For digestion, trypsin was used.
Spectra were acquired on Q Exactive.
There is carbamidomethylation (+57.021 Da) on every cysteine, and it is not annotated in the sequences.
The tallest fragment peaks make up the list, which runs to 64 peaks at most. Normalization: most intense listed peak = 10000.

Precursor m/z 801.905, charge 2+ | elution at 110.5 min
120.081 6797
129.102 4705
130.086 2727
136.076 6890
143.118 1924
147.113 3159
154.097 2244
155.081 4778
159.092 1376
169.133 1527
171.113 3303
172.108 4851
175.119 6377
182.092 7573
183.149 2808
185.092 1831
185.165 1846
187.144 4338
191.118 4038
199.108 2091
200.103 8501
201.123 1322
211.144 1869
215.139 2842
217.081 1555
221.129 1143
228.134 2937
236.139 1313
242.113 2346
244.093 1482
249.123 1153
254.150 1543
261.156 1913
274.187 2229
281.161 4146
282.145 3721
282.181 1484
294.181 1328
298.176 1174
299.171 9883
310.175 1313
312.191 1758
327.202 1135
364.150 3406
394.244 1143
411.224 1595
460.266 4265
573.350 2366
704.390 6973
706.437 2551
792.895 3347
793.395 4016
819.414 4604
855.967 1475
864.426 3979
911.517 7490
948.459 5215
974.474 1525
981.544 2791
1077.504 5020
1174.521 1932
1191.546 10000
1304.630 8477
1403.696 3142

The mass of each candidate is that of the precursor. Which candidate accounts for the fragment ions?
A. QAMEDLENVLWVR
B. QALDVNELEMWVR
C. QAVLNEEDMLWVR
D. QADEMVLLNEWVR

Candidate C. Count of matched b and y ions: 6 for A, 5 for B, 13 for C and 5 for D.

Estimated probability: 99%
Interpreted peaks:
m/z 143.118: internal AV-CO
m/z 159.092: immonium W
m/z 171.113: internal AV
m/z 172.108: a2
m/z 175.119: y1
m/z 182.092: b2-H2O
m/z 200.103: b2
m/z 228.134: internal LN
m/z 244.093: internal NE
m/z 274.187: y2
m/z 281.161: b3-H2O
m/z 282.145: b3-NH3
m/z 299.171: b3
m/z 327.202: internal VLN
m/z 394.244: b4-H2O
m/z 460.266: y3
m/z 573.350: y4
m/z 704.390: y5
m/z 792.895: p-H2O++
m/z 793.395: p-H2O++ 13C
m/z 819.414: y6
m/z 948.459: y7
m/z 1077.504: y8
m/z 1174.521: y9-NH3
m/z 1191.546: y9
m/z 1304.630: y10
m/z 1403.696: y11